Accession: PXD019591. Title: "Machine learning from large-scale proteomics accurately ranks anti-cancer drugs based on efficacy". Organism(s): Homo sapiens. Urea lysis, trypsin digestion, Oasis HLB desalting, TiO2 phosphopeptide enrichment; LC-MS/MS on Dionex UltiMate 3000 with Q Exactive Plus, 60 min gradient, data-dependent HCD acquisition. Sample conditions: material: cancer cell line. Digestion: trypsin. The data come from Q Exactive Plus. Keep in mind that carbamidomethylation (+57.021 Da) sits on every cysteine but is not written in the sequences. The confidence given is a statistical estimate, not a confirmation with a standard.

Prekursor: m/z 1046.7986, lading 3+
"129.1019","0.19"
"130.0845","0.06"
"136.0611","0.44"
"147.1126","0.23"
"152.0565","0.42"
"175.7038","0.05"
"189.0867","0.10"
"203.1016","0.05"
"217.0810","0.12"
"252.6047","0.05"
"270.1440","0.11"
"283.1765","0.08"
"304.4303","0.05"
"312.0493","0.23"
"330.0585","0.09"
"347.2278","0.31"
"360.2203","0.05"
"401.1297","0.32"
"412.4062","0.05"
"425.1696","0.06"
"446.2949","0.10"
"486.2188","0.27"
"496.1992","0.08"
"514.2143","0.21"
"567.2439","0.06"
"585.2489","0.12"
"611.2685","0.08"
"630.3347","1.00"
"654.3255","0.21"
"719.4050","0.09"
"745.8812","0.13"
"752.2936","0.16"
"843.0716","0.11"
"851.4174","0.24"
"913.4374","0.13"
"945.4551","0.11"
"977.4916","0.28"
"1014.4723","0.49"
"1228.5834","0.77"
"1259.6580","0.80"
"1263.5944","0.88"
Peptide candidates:
1. SEDS(+79.97)IAGSGVEHSTPDTEPGKEESWVSIK	80%
2. S(+79.97)EDSIAGSGVEHSTPDTEPGKEESWVSIK	5%
The site of the modification is ambiguous.
Protein: A-kinase anchor protein 12 (AKAP12, Q02952) | Protein positions: 780-808
Assigned peaks for the leading candidate:
m/z 129.1019: y1-H2O
m/z 130.0845: y1-NH3
m/z 147.1126: y1
m/z 189.0867: a2
m/z 217.0810: b2
m/z 283.1765: int(PGK)
m/z 347.2278: y3
m/z 401.1297: b4-H3PO4
m/z 446.2949: y4
m/z 514.2143: b5-H3PO4
m/z 585.2489: b6-H3PO4
m/z 630.3347: y11++
m/z 719.4050: y6
m/z 851.4174: y15++
m/z 945.4551: y17++
m/z 977.4916: y8
m/z 1228.5834: y23++
m/z 1259.6580: y11